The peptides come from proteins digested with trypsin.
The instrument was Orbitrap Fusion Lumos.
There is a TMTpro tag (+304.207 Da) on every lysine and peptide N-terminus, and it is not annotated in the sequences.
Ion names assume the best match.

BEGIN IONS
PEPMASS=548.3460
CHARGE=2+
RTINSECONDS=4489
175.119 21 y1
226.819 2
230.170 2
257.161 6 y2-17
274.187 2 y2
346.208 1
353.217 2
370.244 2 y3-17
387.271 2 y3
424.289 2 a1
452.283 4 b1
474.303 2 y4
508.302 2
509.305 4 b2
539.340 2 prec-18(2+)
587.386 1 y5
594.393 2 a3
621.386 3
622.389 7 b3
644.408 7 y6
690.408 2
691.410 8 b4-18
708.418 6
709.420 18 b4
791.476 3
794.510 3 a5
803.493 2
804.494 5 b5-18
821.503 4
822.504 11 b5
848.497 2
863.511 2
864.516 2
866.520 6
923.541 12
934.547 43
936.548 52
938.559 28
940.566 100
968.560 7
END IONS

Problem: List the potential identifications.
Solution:
  FGLSLVR, 0.99

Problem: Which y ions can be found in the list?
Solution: y1, y2, y3, y4, y5 and y6.